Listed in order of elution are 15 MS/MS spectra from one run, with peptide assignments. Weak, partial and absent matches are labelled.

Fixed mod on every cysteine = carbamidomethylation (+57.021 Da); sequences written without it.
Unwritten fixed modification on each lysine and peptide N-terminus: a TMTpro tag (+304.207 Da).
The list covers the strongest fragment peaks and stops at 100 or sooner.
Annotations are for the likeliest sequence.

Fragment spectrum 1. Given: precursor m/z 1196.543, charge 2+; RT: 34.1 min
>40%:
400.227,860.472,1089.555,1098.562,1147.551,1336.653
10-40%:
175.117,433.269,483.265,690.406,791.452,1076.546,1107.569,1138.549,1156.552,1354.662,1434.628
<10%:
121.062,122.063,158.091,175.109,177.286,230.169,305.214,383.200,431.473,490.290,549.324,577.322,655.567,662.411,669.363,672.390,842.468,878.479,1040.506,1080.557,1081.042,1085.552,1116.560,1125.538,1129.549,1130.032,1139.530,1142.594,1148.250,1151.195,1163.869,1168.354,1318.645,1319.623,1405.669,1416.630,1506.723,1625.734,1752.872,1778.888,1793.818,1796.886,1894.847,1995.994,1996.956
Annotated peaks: y1 +R (175.117) | y3 +PQ (400.227) | y12 (1434.628) | b1 +Q (433.269) | b2 +G (490.290) | b3 +S (577.322) | b4 +I (690.406) | b5 +T (791.452) | b12 (1625.734) | y1-NH3 (158.091) | y3-NH3 (383.200) | y4-H3PO4 (483.265) | y6-H3PO4 (669.363) | y9-H3PO4 (1040.506) | y12-H3PO4 (1336.653) | b4-H2O (672.390) | b6-H3PO4 (860.472) | b14-H2O (1793.818) | a3 (549.324) | a4 (662.411) | precursor-H3PO4++ (1147.551) | tag ion (305.214)
Leading candidate: QGSITS[+79.9663]PQANEQSVT[+79.9663]PQR
Probability: 95%
Modified residues: phosphorylation on S6 and phosphorylation on T15
Backbone bonds with an ion: 9 of 17

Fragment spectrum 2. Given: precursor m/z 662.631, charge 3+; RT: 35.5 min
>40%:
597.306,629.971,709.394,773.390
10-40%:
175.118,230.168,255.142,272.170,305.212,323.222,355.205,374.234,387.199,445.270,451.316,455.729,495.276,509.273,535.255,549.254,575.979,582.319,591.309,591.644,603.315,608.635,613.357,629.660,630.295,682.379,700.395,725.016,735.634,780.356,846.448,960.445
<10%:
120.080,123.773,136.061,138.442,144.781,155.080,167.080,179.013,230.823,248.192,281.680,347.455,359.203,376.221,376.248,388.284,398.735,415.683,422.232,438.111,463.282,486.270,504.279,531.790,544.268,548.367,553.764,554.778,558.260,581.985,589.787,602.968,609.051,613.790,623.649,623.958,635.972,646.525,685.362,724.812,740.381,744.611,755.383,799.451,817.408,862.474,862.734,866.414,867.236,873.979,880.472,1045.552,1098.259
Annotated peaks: y1 +R (175.118) | y2 +P (272.170) | y3 +S (359.203) | y7 (773.390) | y7++ (387.199) | y8++ +H (455.729) | y10++ +PT (554.778) | y2-NH3 (255.142) | y7-CH4SO (709.394) | y7-H2O (755.383) | y8-CH4SO (846.448) | b2-H3PO4 (445.270) | b4-H3PO4 (613.357) | b5-H3PO4 (780.356) | b8-H3PO4++ (558.260) | precursor-H3PO4+++ (629.971) | tag ion (305.212)
Leading candidate: S[+79.9663]APAS[+79.9663]PTHPGLM[+15.9949]SPR
Probability: 90%
Runners-up: S[+79.9663]APASPT[+79.9663]HPGLM[+15.9949]SPR (10%)
The fragments leave the site open.
Modified residues: phosphorylation on S1, phosphorylation on S5 and oxidation on M12
Backbone bonds with an ion: 6 of 14

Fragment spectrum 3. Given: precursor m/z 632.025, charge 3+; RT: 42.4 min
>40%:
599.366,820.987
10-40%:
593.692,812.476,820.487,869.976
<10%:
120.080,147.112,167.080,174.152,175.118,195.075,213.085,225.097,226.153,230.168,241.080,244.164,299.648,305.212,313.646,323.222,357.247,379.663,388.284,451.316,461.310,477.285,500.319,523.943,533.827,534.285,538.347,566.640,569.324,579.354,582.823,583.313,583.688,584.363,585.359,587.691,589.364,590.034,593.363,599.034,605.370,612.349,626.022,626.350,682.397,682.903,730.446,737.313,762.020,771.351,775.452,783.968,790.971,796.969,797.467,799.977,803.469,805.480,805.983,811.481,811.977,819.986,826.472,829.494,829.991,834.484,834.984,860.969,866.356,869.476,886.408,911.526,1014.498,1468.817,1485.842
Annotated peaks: y1 +K (451.316) | y2 +S (538.347) | y5 +AST (797.467) | y6++ +R (477.285) | y7++ +L (533.827) | b1 +R (461.310) | b4-H3PO4 (730.446) | b6-H3PO4++ (500.319) | b8-H3PO4++ (579.354) | precursor-H3PO4+++ (599.366) | precursor-H2O+++ (626.022) | precursor-NH3+++ (626.350) | tag ion (305.212)
Leading candidate: RLSS[+79.9663]LRASTSK
Probability: 50%
Runners-up: RLS[+79.9663]SLRASTSK (45%)
The fragments leave the site open.

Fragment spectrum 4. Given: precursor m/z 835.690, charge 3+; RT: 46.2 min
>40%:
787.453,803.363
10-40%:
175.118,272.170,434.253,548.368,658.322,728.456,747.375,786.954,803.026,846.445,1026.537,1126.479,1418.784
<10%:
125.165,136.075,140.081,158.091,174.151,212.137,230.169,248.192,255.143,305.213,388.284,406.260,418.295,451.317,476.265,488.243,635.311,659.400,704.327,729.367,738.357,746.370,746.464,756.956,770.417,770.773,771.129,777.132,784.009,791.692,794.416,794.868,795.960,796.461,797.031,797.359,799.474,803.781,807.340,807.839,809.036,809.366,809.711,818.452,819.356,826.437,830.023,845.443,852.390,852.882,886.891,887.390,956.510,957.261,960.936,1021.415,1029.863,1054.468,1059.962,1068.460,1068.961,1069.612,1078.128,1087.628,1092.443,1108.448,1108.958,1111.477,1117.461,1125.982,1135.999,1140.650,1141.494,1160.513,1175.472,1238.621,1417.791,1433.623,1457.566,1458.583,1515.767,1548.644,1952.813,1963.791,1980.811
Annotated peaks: y1 +R (175.118) | y2 +P (272.170) | y4 +SE (488.243) | y5 +F (635.311) | b1 +L (418.295) | b5 (794.416) | b9++ (658.322) | b12++ +ASD (794.868) | b13++ +D (852.390) | b17++ (1117.461) | y1-NH3 (158.091) | y2-NH3 (255.143) | y6-H3PO4 (704.327) | y7-H3PO4 (819.356) | y9-H3PO4 (1021.415) | y10-H3PO4 (1092.443) | y13-H3PO4 (1457.566) | y14-H3PO4++ (807.340) | b14-H3PO4++ (886.891) | b17-H3PO4++ (1068.460) | b17-H2O++ (1108.448) | precursor-H3PO4+++ (803.026) | Y immonium (136.075) | tag ion (305.213) | precursor-H3PO4+++ isotope (803.363) | y14-H3PO4++ isotope (807.839) | b17-H3PO4++ isotope (1068.961) | b17-H2O++ isotope (1108.958)
Leading candidate: LSSSDRYSDASDDS[+79.9663]FSEPR
Probability: 99%
Modified residues: phosphorylation on S14
Backbone bonds with an ion: 9 of 18

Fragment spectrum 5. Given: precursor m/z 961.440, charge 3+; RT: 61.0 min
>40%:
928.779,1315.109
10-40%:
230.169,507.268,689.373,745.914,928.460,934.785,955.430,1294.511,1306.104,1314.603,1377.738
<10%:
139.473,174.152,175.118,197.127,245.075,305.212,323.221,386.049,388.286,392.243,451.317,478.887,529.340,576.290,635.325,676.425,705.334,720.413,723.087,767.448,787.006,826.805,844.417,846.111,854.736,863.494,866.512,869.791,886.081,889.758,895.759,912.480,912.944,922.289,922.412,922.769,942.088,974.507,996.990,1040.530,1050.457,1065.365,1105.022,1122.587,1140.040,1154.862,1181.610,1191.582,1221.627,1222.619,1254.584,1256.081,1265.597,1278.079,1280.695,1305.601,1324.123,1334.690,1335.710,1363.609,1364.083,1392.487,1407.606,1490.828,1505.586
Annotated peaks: y1 +R (175.118) | y3 +CK (767.448) | y4 +V (866.512) | y7 +GEE (1181.610) | y8 +V (1280.695) | y9 +P (1377.738) | y9++ (689.373) | y10 +L (1490.828) | y10++ (745.914) | y14++ (996.990) | y16++ +ES (1105.022) | b1 +S (392.243) | b2 +D (507.268) | b9 (1392.487) | b10 +L (1505.586) | b3-H3PO4 (576.290) | b4-H3PO4 (705.334) | b7-H3PO4 (1050.457) | b9-H3PO4 (1294.511) | b10-H3PO4 (1407.606) | b18-H3PO4++ (1305.601) | precursor-H3PO4+++ (928.779) | precursor-H2O+++ (955.430) | int. PV (197.127) | int. ED (245.075) | tag ion (305.212) | b18-H3PO4++ isotope (1306.104)
Leading candidate: SDS[+79.9663]ESEEEDLPVGEEVCKR
Probability: 90%
Runners-up: SDSES[+79.9663]EEEDLPVGEEVCKR (5%)
The fragments leave the site open.
Modified residues: phosphorylation on S3
Backbone bonds with an ion: 11 of 18

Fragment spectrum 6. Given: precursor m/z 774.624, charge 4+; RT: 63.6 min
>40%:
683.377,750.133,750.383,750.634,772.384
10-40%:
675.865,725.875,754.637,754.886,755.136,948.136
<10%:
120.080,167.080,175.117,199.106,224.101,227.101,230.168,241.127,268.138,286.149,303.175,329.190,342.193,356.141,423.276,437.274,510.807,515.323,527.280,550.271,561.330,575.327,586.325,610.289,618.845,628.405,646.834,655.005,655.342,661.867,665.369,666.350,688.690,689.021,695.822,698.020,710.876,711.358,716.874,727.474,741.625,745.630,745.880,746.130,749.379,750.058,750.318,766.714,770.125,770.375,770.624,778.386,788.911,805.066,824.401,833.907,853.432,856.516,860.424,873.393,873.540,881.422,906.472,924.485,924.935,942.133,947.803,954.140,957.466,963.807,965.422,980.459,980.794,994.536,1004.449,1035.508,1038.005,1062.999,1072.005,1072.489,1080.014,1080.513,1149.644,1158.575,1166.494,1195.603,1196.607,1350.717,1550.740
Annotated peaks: y1 +R (175.117) | y2 +Q (303.175) | y5 +PSV (586.325) | y6 +P (683.377) | y6++ (342.193) | y9 +PGS[+79.9663] (1004.449) | y12++ +TRE (695.822) | y15++ +PEE (873.393) | b5 (873.540) | b5++ (437.274) | b6++ +F (510.807) | b7 +E (1149.644) | b7++ (575.327) | b8++ +S (618.845) | b9 +N (1350.717) | b9++ (675.865) | b11++ +PE (788.911) | b12++ +E (853.432) | b14+++ +TR (655.005) | b15+++ +E (698.020) | b17+++ +PG (749.379) | y2-NH3 (286.149) | y6-H2O (665.369) | y6-NH3 (666.350) | y9-H3PO4 (906.472) | y10-H3PO4 (1035.508) | y12-H3PO4++ (646.834) | y13-H3PO4++ (711.358) | y14-H3PO4 (1550.740) | y15-H3PO4++ (824.401) | y16-H3PO4++ (881.422) | y17-H3PO4++ (924.935) | y19-H3PO4++ (1062.999) | b2-NH3 (515.323) | b3-NH3 (628.405) | b4-NH3 (727.474) | b5-NH3 (856.516) | b15-NH3++ (1038.005) | precursor-H3PO4++++ (750.133) | precursor-H2O++++ (770.125) | precursor-NH3++++ (770.375) | int. PEE (356.141) | F immonium (120.080) | b14+++ isotope (655.342) | precursor-H3PO4++++ isotope (750.383) | precursor-H3PO4++++ 2nd isotope (750.634) | precursor-NH3++++ isotope (770.624)
Leading candidate: RALVEFESNPEETREPGS[+79.9663]PPSVQR
Probability: 98%
Modified residues: phosphorylation on S18
Backbone bonds with an ion: 14 of 23

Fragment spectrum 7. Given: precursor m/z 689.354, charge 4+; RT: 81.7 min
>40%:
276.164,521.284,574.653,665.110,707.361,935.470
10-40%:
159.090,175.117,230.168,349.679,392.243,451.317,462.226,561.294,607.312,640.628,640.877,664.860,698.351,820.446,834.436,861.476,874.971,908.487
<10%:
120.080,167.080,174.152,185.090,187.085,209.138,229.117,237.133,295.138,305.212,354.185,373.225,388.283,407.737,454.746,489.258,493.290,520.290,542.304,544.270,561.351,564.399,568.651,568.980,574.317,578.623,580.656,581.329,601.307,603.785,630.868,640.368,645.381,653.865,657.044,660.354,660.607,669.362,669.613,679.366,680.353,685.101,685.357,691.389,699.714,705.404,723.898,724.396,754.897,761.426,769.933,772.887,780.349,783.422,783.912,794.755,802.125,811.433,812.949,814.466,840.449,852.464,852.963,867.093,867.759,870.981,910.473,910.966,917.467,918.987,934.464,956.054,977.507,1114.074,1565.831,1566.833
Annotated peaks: y1 +R (175.117) | y2 +T (276.164) | y4 +GE (462.226) | y5 +V (561.294) | y6 +H (698.351) | y6++ (349.679) | y7 +L (811.433) | y8 +P (908.487) | y8++ (454.746) | y13++ (910.473) | y13+++ (607.312) | b1 +S (392.243) | b2 +E (521.284) | b3 +W (707.361) | b4 +L (820.446) | b5 +D (935.470) | y5-NH3 (544.270) | y9-H3PO4 (977.507) | y9-H3PO4++ (489.258) | y10-H3PO4++ (705.404) | y12-H3PO4++ (812.949) | y13-H3PO4++ (861.476) | y14-H3PO4++ (918.987) | b5-H2O (917.467) | b10-H3PO4++ (874.971) | a2 (493.290) | a3 (679.366) | precursor-H3PO4++++ (664.860) | precursor-NH3++++ (685.101) | int. PS-H2O (167.080) | int. PS (185.090) | int. HV-CO (209.138) | int. LD (229.117) | int. HV (237.133) | W immonium (159.090) | tag ion (305.212) | precursor-H3PO4++++ isotope (665.110) | precursor-NH3++++ isotope (685.357)
Leading candidate: SEWLDPSQKS[+79.9663]PLHVGETR
Probability: 99%
Modified residues: phosphorylation on S10
Backbone bonds with an ion: 12 of 17

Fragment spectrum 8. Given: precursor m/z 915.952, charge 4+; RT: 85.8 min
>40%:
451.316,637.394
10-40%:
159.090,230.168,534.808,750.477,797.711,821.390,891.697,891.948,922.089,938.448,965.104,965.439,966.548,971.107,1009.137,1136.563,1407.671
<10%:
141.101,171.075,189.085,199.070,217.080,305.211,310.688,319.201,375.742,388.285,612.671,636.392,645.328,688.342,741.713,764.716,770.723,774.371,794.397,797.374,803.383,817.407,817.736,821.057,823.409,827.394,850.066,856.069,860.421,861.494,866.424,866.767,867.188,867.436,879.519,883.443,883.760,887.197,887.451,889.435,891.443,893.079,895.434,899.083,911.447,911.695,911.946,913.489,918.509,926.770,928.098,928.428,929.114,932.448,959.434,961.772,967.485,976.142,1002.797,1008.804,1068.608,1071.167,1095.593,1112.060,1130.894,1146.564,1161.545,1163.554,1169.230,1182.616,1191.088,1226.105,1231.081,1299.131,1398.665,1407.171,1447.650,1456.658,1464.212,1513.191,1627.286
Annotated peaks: y1 +K (451.316) | y2 +W (637.394) | y2++ (319.201) | y3 +L (750.477) | y3++ (375.742) | y4 +E (879.519) | y5 +S (966.548) | y6 +E (1095.593) | y7 +S (1182.616) | y14++ (965.439) | b4 (1068.608) | b4++ (534.808) | b11++ (967.485) | b11+++ (645.328) | b12+++ +E (688.342) | b14+++ +EE (774.371) | b15+++ +S (803.383) | b17+++ +AS (856.069) | b18+++ +E (899.083) | b19+++ +S (928.098) | b20+++ +E (971.107) | b21+++ +L (1008.804) | y2-NH3++ (310.688) | b11-H3PO4++ (918.509) | b14-H3PO4++ (1112.060) | b16-H3PO4++ (1191.088) | b16-H2O++ (1231.081) | b18-H3PO4++ (1299.131) | b20-H3PO4++ (1407.171) | b20-NH3++ (1447.650) | precursor-H2O++++ (911.447) | precursor-NH3++++ (911.695) | int. SE-CO (189.085) | int. SE-H2O (199.070) | int. SE (217.080) | W immonium (159.090) | tag ion (305.211) | precursor-NH3++++ isotope (911.946) | b19+++ isotope (928.428) | b21+++ isotope (1009.137) | b20-H3PO4++ isotope (1407.671)
Leading candidate: KSEDS[+79.9663]LLRNSDEEESASESELWK
Probability: 55%
Runners-up: KSEDSLLRNS[+79.9663]DEEESASESELWK (40%)
The fragments leave the site open.

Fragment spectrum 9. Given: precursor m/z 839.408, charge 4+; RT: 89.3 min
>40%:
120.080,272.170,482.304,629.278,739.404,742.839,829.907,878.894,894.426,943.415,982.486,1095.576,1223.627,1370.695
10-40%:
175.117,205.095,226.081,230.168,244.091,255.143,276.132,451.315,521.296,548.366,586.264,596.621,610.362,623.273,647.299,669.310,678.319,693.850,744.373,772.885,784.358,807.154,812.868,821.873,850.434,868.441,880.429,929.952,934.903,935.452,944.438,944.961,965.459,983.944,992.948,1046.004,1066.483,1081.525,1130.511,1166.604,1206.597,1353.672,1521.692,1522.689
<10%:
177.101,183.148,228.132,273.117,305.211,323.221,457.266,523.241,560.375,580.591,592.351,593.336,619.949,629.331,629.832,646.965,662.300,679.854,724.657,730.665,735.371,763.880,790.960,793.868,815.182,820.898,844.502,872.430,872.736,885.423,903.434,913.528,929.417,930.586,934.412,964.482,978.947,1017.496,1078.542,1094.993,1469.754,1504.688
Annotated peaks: y1 +R (175.117) | y2 +P (272.170) | y4 +PL (482.304) | y5 +Q (610.362) | y6 +E (739.404) | y7 +E (868.441) | y8 +N (982.486) | y9 +L (1095.576) | y10 +A (1166.604) | y11 +G (1223.627) | y12 +F (1370.695) | y13 +V (1469.754) | b2 +VR (560.375) | b4 +HF (844.502) | b8++ (678.319) | b9++ +E (742.839) | b11++ +TG (821.873) | b12++ +N (878.894) | b12+++ (586.264) | b13++ +E (943.415) | b13+++ (629.278) | b14++ +V (992.948) | b14+++ (662.300) | b15++ +F (1066.483) | b16++ +G (1094.993) | b17++ +A (1130.511) | b20+++ +LNE (872.736) | y2-NH3 (255.143) | y5-NH3 (593.336) | y7-H2O (850.434) | y8-H2O (964.482) | y8-NH3 (965.459) | y9-NH3 (1078.542) | y11-NH3 (1206.597) | y12-NH3 (1353.672) | b5-H3PO4 (913.528) | b5-H3PO4++ (457.266) | b6-H3PO4++ (521.296) | b8-H3PO4++ (629.331) | b8-H2O++ (669.310) | b9-H3PO4++ (693.850) | b10-H3PO4++ (744.373) | b10-H2O++ (784.358) | b11-H3PO4++ (772.885) | b11-H2O++ (812.868) | b12-H3PO4++ (829.907) | b13-H3PO4++ (894.426) | b13-H2O++ (934.412) | b13-NH3++ (934.903) | b14-H2O++ (983.944) | b15-H3PO4++ (1017.496) | b16-H3PO4++ (1046.004) | b17-H3PO4++ (1081.525) | int. FG-CO (177.101) | int. FG (205.095) | int. NE-H2O (226.081) | int. LN (228.132) | int. NE (244.091) | int. TGN (273.117) | int. FGA (276.132) | F immonium (120.080) | tag ion (305.211) | b8-H3PO4++ isotope (629.832)
Leading candidate: VRHFS[+79.9663]QSEETGNEVFGALNEEQPLPR
Probability: 98%
Modified residues: phosphorylation on S5
Backbone bonds with an ion: 18 of 25

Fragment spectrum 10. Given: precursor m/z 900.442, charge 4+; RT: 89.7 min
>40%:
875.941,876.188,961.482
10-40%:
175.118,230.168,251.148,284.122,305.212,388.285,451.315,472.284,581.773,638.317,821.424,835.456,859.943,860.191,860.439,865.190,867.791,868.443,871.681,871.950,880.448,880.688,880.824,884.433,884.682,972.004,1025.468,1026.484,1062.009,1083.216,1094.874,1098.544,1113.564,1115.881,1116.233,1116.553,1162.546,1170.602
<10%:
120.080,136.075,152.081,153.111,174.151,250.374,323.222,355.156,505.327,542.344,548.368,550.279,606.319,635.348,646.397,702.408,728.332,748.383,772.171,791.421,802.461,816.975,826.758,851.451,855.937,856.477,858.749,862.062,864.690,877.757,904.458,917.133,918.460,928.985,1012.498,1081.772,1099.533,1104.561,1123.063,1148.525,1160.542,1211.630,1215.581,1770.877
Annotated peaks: y1 +R (175.118) | y4 +PTV (472.284) | y5 +Y (635.348) | y6 +W (821.424) | y9 +HGM[+15.9949] (1162.546) | y9++ (581.773) | y10++ +L (638.317) | y24+++ (918.460) | y25+++ +E (961.482) | b21+++ (858.749) | b22+++ +G (877.757) | y7-CH4SO (904.458) | y9-CH4SO (1098.544) | y10-CH4SO (1211.630) | y10-CH4SO++ (606.319) | b14-H3PO4++ (871.950) | b16-H3PO4++ (972.004) | b19-H3PO4++ (1113.564) | precursor-H3PO4++++ (875.941) | precursor-CH4SO++++ (884.433) | int. PAD (284.122) | Y immonium (136.075) | tag ion (305.212) | precursor-H3PO4++++ isotope (876.188) | precursor-CH4SO++++ isotope (884.682)
Leading candidate: SGS[+79.9663]TESLNPRPQTTISPADLHGM[+15.9949]WYPTVR
Probability: 35%
Runners-up: S[+79.9663]GSTESLNPRPQTTISPADLHGM[+15.9949]WYPTVR (25%); SGST[+79.9663]ESLNPRPQTTISPADLHGM[+15.9949]WYPTVR (15%); SGSTES[+79.9663]LNPRPQTTISPADLHGM[+15.9949]WYPTVR (10%)
The fragments leave the site open.

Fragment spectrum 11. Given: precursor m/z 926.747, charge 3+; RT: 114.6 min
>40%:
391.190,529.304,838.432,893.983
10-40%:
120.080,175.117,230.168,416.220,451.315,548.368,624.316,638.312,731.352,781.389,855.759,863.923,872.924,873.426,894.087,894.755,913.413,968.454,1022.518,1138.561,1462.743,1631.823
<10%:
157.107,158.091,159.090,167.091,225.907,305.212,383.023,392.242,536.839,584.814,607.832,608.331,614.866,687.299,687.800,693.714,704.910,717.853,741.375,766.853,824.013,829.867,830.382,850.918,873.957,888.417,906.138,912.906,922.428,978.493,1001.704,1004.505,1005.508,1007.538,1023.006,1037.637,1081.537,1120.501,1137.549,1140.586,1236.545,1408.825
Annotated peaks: y1 +R (175.117) | y4 +PGS (416.220) | y5 +I (529.304) | y7 +PD (741.375) | y8 +P (838.432) | y10 +TT[+79.9663] (1120.501) | b1 +S (392.242) | b9 (1236.545) | b10++ +H (687.299) | b12++ +WV (829.867) | y1-H2O (157.107) | y1-NH3 (158.091) | y10-H3PO4 (1022.518) | b3-H3PO4 (608.331) | b7-H3PO4 (968.454) | b8-H3PO4 (1081.537) | b9-H3PO4 (1138.561) | b10-H3PO4++ (638.312) | b11-H3PO4++ (731.352) | precursor-H3PO4+++ (894.087) | F immonium (120.080) | W immonium (159.090) | tag ion (305.212) | b10++ isotope (687.800)
Leading candidate: SFS[+79.9663]TGSDLGHWVTT[+79.9663]PPDIPGSR
Probability: 50%
Runners-up: SFSTGS[+79.9663]DLGHWVTT[+79.9663]PPDIPGSR (15%); SFS[+79.9663]TGSDLGHWVT[+79.9663]TPPDIPGSR (15%); SFST[+79.9663]GSDLGHWVTT[+79.9663]PPDIPGSR (10%)
The fragments leave the site open.

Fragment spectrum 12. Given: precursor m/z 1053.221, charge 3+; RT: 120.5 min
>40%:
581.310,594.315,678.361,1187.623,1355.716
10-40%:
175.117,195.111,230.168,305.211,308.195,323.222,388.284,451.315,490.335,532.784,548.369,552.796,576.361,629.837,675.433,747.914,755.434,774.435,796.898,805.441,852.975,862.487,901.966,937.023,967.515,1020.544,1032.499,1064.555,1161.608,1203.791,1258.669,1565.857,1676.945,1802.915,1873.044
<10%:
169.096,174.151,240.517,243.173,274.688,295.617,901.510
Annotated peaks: y1 +R (175.117) | y6 (755.434) | y8 +PD (967.515) | y9 +P (1064.555) | y9++ (532.784) | y10 +P (1161.608) | y10++ (581.310) | y11 +P (1258.669) | y11++ (629.837) | y12 +P (1355.716) | y12++ (678.361) | y14 +PI (1565.857) | y17 +PPL (1873.044) | y17++ (937.023) | b7++ (552.796) | b11++ (796.898) | b13 +PI (1802.915) | b13++ (901.966) | y14-H2O++ (774.435) | b8-H3PO4 (1187.623) | b8-H3PO4++ (594.315) | b11-H3PO4++ (747.914) | b13-H3PO4++ (852.975) | b14-H3PO4++ (901.510) | precursor-H3PO4+++ (1020.544) | int. PP (195.111) | int. PPL (308.195) | tag ion (305.211)
Leading candidate: SLNERAET[+79.9663]PPLPIPPPPPDIQPLER
Probability: 80%
Runners-up: S[+79.9663]LNERAETPPLPIPPPPPDIQPLER (5%)
The fragments leave the site open.

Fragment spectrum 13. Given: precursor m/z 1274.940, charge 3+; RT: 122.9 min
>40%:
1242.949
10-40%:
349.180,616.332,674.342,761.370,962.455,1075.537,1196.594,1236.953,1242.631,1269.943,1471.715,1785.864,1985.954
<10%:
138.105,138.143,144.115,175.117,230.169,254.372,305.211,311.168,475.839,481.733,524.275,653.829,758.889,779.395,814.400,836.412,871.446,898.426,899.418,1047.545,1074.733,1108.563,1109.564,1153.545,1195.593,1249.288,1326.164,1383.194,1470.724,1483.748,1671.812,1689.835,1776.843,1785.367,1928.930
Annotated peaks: y1 +R (175.117) | y3 +SS (349.180) | y6 +PLD (674.342) | y7 +S (761.370) | y8 +H (898.426) | y10 +PL (1108.563) | y11 +S (1195.593) | y13 +FQ (1470.724) | b3 +SSH (616.332) | b4 +Y (779.395) | b5 +G (836.412) | b7-H3PO4 (962.455) | b7-H3PO4++ (481.733) | b8-H3PO4 (1075.537) | b13-H3PO4++ (814.400) | b29-NH3++ (1671.812) | int. PNV (311.168) | tag ion (305.211) | y10 isotope (1109.564)
Leading candidate: SSHYGGS[+79.9663]LPNVNQIGSGLAEFQSPLHSPLDSSR
Probability: 90%
Modified residues: phosphorylation on S7
Backbone bonds with an ion: 11 of 32

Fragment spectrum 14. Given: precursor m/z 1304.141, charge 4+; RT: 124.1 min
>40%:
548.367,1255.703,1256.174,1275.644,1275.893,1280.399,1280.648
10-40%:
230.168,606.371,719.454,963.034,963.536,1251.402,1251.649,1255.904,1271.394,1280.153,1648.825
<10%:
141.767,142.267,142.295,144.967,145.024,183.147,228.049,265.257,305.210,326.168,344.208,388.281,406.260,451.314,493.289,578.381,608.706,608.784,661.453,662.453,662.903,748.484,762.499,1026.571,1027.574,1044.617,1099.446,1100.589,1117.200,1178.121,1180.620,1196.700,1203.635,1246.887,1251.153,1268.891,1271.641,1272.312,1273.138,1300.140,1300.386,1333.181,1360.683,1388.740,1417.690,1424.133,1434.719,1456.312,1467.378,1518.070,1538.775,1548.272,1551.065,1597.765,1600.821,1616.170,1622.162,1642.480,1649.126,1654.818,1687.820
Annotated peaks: y1 +K (451.314) | y2 +P (548.367) | y3 +L (661.453) | y4 +S (748.484) | y8 (1180.620) | y12++ (963.034) | b1 +T (406.260) | b2 +S (493.289) | b3 +L (606.371) | b4 +L (719.454) | b7 +PID (1044.617) | b10 +ETN (1388.740) | b12 +PD (1600.821) | a3 (578.381) | int. PID (326.168) | tag ion (305.210) | y12++ isotope (963.536)
Leading candidate: TSLLPIDETNPDLEEKMES[+79.9663]SFGS[+79.9663]PSKQESSESLPK
Probability: 40%
Runners-up: TSLLPIDETNPDLEEKMESS[+79.9663]FGS[+79.9663]PSKQESSESLPK (35%); TSLLPIDETNPDLEEKMES[+79.9663]S[+79.9663]FGSPSKQESSESLPK (10%)
The fragments leave the site open.

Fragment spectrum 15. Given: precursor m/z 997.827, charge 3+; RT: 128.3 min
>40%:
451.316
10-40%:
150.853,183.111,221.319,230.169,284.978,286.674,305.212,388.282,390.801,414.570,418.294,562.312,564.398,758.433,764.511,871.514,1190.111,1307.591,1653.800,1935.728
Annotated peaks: y1 +K (451.316) | y2 +I (564.398) | y4 +SL (764.511) | b2 +QE (562.312) | b4 +PV (758.433) | b5 +I (871.514) | tag ion (305.212)
Leading candidate: QEPVITDS[+79.9663]YSGST[+79.9663]PSITSLIK
Probability: 10%
Runners-up: QEPVITDS[+79.9663]YSGSTPS[+79.9663]ITSLIK (5%); QEPVITDSYSGS[+79.9663]T[+79.9663]PSITSLIK (5%); QEPVITDSYSGST[+79.9663]PS[+79.9663]ITSLIK (5%)
The fragments leave the site open.

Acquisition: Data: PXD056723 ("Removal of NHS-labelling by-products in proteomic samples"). Organisms in this study: Homo sapiens and Bos taurus. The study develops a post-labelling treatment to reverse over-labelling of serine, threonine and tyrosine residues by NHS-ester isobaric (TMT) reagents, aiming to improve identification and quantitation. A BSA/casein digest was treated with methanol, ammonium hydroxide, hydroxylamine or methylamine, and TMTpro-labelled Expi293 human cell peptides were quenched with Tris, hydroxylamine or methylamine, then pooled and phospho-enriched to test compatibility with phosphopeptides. The sample: strain: Expi293; material: cell line tryptic peptides; treatment: pooled quench conditions; extract: phosphopeptide enriched (Zr IMAC); pooled channels: Tris, hydroxylamine, methylamine quench. Protein cleavage by trypsin. Setup: Orbitrap Ascend, HCD.